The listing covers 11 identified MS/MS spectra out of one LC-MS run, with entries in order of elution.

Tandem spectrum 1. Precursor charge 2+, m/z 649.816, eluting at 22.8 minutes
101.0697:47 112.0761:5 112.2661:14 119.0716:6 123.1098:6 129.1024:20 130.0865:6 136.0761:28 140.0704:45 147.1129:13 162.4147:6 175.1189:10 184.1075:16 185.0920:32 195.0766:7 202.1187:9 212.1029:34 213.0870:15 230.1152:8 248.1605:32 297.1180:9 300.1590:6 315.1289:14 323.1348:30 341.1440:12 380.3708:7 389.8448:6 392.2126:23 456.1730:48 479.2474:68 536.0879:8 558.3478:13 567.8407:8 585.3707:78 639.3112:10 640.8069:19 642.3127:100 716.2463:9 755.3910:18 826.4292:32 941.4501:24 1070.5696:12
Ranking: {"QTQDAIYSGSTK": 0.99}
Modifications: none
Chemical formula: C54H87N15O22
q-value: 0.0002
Peak identities:
101.0697 → a1
129.1024 → y1-H2O
130.0865 → y1-NH3
136.0761 → Y immonium
147.1129 → y1
202.1187 → a2
212.1029 → b2-H2O
213.0870 → b2-NH3
230.1152 → b2
248.1605 → y2
315.1289 → int. QDA
341.1440 → b3-NH3
392.2126 → y4
456.1730 → b4-NH3
479.2474 → y5
639.3112 → b6-H2O
640.8069 → parent-H2O++
642.3127 → y6
755.3910 → y7
826.4292 → y8
941.4501 → y9

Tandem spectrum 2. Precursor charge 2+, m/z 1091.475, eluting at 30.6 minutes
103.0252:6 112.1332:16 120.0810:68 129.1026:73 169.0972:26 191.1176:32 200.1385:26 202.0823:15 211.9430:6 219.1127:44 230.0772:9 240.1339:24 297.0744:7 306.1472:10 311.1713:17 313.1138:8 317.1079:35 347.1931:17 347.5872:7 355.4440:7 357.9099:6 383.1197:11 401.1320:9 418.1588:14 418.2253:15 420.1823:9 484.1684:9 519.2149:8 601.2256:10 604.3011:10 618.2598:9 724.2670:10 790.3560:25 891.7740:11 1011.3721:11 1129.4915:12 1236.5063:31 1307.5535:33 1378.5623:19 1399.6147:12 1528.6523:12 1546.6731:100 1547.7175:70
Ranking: {"FASNDTPAAASTEEGEGEAKAE": 0.90}
Modifications: none
Chemical formula: C89H136N24O40
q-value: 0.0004
Peak identities:
120.0810 → F immonium
169.0972 → int. PA
191.1176 → a2
200.1385 → int. AK
202.0823 → int. SN
219.1127 → b2
230.0772 → int. ND
240.1339 → int. PAA
306.1472 → b3
311.1713 → int. PAAA
317.1079 → int. SND
347.1931 → y3
418.1588 → int. SNDT
418.2253 → y4
420.1823 → b4
604.3011 → y6
618.2598 → b6-H2O
790.3560 → y8
1236.5063 → y12
1307.5535 → y13
1528.6523 → y16-H2O
1546.6731 → y16

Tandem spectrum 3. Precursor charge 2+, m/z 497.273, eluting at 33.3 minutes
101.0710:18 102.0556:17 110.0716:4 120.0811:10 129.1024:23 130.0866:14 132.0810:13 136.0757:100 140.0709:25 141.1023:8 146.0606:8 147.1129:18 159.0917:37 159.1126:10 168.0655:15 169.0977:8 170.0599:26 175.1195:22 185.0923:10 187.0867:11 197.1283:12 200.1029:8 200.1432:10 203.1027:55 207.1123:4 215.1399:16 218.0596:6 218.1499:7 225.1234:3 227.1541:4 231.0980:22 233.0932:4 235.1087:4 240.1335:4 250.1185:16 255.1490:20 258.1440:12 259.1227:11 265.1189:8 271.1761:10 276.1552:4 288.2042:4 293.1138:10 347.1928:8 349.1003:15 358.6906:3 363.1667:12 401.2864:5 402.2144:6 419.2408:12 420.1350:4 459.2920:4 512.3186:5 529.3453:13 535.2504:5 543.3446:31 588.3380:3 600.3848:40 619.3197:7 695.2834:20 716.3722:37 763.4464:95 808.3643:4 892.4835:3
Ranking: {"TEYAQIIR": 0.99}
Modifications: none
Chemical formula: C44H72N12O14
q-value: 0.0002
Peak identities:
101.0710 → Q immonium
102.0556 → E immonium
136.0757 → Y immonium
175.1195 → y1
203.1027 → a2
231.0980 → b2
271.1761 → y2-NH3
288.2042 → y2
363.1667 → int. YAQ
401.2864 → y3
512.3186 → y4-NH3
529.3453 → y4
600.3848 → y5
763.4464 → y6
892.4835 → y7

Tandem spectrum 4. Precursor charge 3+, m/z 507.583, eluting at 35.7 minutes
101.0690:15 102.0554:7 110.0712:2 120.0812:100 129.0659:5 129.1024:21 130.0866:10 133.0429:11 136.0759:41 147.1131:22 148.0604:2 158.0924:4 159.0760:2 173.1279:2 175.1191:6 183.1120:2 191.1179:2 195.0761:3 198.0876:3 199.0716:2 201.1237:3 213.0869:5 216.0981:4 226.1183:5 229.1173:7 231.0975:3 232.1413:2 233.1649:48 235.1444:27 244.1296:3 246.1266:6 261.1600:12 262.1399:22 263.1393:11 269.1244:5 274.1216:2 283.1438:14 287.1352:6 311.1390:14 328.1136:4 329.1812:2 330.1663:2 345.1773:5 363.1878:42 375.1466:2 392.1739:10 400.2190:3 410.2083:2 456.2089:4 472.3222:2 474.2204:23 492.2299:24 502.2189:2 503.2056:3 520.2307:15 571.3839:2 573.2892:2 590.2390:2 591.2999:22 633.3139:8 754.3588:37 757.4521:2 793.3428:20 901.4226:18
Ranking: {"ASQIQSIC[Carbamidomethyl]LQC[Carbamidomethyl]GR": 0.90}
Modifications: carbamidomethylation on C8 and carbamidomethylation on C11
Chemical formula: C60H105N21O21S2
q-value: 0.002
Peak identities:
133.0429 → C(cam) immonium
158.0924 → y1-NH3
159.0760 → b2
175.1191 → y1
232.1413 → y2
269.1244 → b3-H2O
287.1352 → b3
375.1466 → y3-NH3
392.1739 → y3
400.2190 → b4
502.2189 → y4-H2O
503.2056 → y4-NH3
520.2307 → y4
633.3139 → y5
793.3428 → y6
Likely co-fragmented peptide: IFYVETDK/2 at m/z 507.76, with y1 147.1131, b2 261.1600, y2 262.1399, y3 363.1878, y4 492.2299, y5 591.2999, y6 754.3588

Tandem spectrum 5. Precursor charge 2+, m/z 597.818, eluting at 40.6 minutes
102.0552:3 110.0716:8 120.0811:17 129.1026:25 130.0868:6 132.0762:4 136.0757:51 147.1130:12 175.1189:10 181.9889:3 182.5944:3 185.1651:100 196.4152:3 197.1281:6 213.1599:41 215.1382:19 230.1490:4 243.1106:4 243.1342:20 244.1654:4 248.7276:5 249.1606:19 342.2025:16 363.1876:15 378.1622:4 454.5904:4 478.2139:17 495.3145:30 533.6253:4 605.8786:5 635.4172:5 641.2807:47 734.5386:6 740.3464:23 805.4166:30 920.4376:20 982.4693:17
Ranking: {"VIEIVYDDTK": 0.99}
Modifications: none
Chemical formula: C54H87N11O19
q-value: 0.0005
Peak identities:
102.0552 → E immonium
129.1026 → y1-H2O
130.0868 → y1-NH3
136.0757 → Y immonium
147.1130 → y1
185.1651 → a2
213.1599 → b2
215.1382 → int. IE-CO
230.1490 → y2-H2O
243.1342 → int. IE
342.2025 → b3
363.1876 → y3
478.2139 → y4
641.2807 → y5
740.3464 → y6
982.4693 → y8

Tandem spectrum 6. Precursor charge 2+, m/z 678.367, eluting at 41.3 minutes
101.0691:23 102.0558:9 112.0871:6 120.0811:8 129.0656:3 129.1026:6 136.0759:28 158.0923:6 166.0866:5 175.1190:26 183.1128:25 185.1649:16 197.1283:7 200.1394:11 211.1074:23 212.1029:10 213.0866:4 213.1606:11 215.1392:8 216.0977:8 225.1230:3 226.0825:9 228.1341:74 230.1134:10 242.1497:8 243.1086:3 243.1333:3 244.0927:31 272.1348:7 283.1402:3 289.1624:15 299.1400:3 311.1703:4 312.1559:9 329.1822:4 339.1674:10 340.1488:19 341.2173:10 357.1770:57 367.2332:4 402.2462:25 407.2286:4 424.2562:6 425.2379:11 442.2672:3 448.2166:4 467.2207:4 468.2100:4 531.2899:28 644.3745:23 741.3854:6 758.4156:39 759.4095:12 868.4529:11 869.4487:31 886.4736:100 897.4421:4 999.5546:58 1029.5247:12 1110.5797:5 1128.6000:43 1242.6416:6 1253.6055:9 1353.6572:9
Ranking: {"LNEIQNLEINR": 0.99}
Modifications: none
Chemical formula: C57H98N18O20
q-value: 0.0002
Peak identities:
102.0558 → E immonium
112.0871 → R-NH3 immonium
158.0923 → y1-NH3
175.1190 → y1
200.1394 → a2
211.1074 → b2-NH3
215.1392 → int. EI-CO
216.0977 → int. NE-CO
225.1230 → int. EI-H2O
226.0825 → int. NE-H2O
228.1341 → b2
242.1497 → int. IQ
243.1086 → int. QN
243.1333 → int. EI
244.0927 → int. NE
272.1348 → y2-NH3
289.1624 → y2
329.1822 → a3
339.1674 → b3-H2O
340.1488 → b3-NH3
357.1770 → b3
402.2462 → y3
531.2899 → y4
644.3745 → y5
741.3854 → y6-NH3
758.4156 → y6
869.4487 → y7-NH3
886.4736 → y7
999.5546 → y8
1128.6000 → y9
1242.6416 → y10

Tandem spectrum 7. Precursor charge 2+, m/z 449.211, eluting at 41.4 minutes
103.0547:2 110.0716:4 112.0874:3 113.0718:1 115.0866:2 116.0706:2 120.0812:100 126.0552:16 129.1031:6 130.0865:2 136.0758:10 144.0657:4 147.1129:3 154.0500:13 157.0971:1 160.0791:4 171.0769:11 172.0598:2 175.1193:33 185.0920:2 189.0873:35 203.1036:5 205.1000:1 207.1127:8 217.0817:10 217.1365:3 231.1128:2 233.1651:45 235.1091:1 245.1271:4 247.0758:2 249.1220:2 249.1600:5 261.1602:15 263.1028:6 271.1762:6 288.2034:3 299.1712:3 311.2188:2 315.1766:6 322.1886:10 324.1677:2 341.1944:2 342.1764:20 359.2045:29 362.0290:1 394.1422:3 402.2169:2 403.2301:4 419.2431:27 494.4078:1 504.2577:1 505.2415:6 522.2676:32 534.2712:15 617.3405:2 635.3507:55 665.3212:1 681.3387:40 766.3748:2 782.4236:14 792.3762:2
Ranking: {"SEFDMLR": 0.98}
Modifications: none
Chemical formula: C38H60N10O13S
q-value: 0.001
Peak identities:
112.0874 → R-NH3 immonium
120.0812 → F immonium
175.1193 → y1
189.0873 → a2
217.0817 → b2
235.1091 → int. FD-CO
247.0758 → int. DM
263.1028 → int. FD
271.1762 → y2-NH3
288.2034 → y2
394.1422 → int. FDM
402.2169 → y3-NH3
419.2431 → y3
534.2712 → y4
681.3387 → y5
792.3762 → y6-H2O

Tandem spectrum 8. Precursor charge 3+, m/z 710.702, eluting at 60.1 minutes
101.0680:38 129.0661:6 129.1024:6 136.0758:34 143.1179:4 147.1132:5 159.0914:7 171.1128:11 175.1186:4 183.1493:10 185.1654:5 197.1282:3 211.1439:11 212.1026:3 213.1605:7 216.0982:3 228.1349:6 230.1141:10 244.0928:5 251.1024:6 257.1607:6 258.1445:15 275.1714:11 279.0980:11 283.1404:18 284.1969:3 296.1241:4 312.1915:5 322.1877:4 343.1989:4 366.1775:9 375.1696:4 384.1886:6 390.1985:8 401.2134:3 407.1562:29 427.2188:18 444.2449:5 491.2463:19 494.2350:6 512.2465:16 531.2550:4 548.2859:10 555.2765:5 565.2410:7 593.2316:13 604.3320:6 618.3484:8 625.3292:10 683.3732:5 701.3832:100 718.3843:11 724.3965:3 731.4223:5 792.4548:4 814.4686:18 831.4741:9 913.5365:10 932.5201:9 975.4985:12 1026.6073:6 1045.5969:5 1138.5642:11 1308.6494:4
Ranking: {"YDQWPGQTQIVIPLTDQK": 0.99}
Modifications: none
Chemical formula: C97H148N24O30
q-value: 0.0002
Peak identities:
129.1024 → y1-H2O
136.0758 → Y immonium
147.1132 → y1
159.0914 → W immonium
183.1493 → int. IP-CO
185.1654 → int. IV-CO
211.1439 → int. IP
212.1026 → int. QT-H2O
213.1605 → int. IV
216.0982 → int. DQ-CO
230.1141 → int. QT
244.0928 → int. DQ
251.1024 → a2
257.1607 → y2-H2O
258.1445 → y2-NH3
275.1714 → y2
279.0980 → b2
283.1404 → int. PGQ
312.1915 → int. PLT
343.1989 → int. TQI
384.1886 → int. PGQT
390.1985 → y3
407.1562 → b3
427.2188 → int. PLTD
491.2463 → y4
512.2465 → int. PGQTQ
555.2765 → int. PLTDQ
565.2410 → a4
593.2316 → b4
604.3320 → y5
625.3292 → int. PGQTQI
683.3732 → y6-H2O
701.3832 → y6
814.4686 → y7
913.5365 → y8
975.4985 → y17-NH3++

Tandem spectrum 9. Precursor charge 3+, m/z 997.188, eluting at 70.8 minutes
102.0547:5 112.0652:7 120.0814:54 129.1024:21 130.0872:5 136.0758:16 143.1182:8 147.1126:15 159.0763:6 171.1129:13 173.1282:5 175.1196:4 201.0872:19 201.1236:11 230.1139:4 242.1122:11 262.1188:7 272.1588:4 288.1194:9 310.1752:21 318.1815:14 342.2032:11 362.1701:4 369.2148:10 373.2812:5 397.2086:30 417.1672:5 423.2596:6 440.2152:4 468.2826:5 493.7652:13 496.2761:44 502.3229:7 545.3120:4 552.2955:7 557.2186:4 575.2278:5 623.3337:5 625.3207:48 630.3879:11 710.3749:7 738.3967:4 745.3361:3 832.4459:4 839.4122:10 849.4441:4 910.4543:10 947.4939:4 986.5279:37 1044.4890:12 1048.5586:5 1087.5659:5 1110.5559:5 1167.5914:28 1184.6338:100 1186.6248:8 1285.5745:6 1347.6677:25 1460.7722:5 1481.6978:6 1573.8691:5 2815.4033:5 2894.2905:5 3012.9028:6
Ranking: {"AVFASEQDPVTASIIIYPTPGSDILTQR": 0.90}
Modifications: none
Chemical formula: C134H213N33O44
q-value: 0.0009
Peak identities:
102.0547 → E immonium
120.0814 → F immonium
136.0758 → Y immonium
143.1182 → a2
159.0763 → int. AS
171.1129 → b2
173.1282 → int. VT-CO
175.1196 → y1
201.1236 → int. VT
230.1139 → int. TQ
242.1122 → int. PGS
272.1588 → int. VTA
288.1194 → int. ASE
318.1815 → b3
342.2032 → int. DIL
362.1701 → int. YPT
369.2148 → int. PVTA
440.2152 → int. QDPV
493.7652 → y9++
630.3879 → y5
832.4459 → y7
986.5279 → y9
1044.4890 → b10
1087.5659 → y10
1167.5914 → y11-NH3
1184.6338 → y11
1347.6677 → y12
1460.7722 → y13
1573.8691 → y14
2815.4033 → b27
Likely co-fragmented peptide: TKEFTQILSIAEFNAEGLSAESAEIYK/3 at m/z 997.17, with y1 147.1126, y2 310.1752, y3 423.2596, y5 623.3337, y6 710.3749, y7 839.4122, y8 910.4543, b9 1048.5586

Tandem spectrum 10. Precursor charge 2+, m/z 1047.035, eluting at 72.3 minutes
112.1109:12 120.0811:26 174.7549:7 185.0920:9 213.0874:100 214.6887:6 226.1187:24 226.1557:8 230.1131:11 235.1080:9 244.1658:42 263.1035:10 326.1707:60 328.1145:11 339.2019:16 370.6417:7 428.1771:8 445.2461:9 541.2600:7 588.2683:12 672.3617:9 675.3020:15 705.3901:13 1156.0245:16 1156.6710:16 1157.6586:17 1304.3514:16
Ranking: {"FDPDLFSDPQIIINAYPK": 0.90}
Modifications: none
Chemical formula: C99H145N21O29
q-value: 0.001
Peak identities:
120.0811 → F immonium
226.1557 → y2-H2O
235.1080 → a2
244.1658 → y2
263.1035 → b2
326.1707 → int. PDL
328.1145 → int. DPD
339.2019 → int. PQI
428.1771 → int. SDPQ
588.2683 → b5
675.3020 → int. PDLFSD
705.3901 → y6
1156.6710 → y10

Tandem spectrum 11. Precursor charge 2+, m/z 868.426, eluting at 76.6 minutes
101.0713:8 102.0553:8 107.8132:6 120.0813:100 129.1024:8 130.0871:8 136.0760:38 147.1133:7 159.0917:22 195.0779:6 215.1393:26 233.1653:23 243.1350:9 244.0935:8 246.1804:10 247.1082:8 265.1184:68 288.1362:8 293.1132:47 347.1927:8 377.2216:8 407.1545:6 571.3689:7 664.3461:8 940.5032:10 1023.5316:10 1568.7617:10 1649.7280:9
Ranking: {"EYFIQDYITWMVK": 0.99}
Modifications: none
Chemical formula: C84H118N16O22S
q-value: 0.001
Peak identities:
101.0713 → Q immonium
102.0553 → a1
120.0813 → F immonium
129.1024 → y1-H2O
130.0871 → y1-NH3
136.0760 → Y immonium
147.1133 → y1
159.0917 → W immonium
215.1393 → int. IT
244.0935 → int. QD
246.1804 → y2
265.1184 → a2
288.1362 → int. TW
293.1132 → b2
377.2216 → y3
407.1545 → int. QDY
664.3461 → y5
940.5032 → y7

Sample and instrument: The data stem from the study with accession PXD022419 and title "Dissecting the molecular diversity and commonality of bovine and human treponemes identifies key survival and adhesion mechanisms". Sample details: organism: Treponema pedis; material: cell pellet. The peptides come from proteins digested with trypsin. What were the spectra measured on? Q Exactive.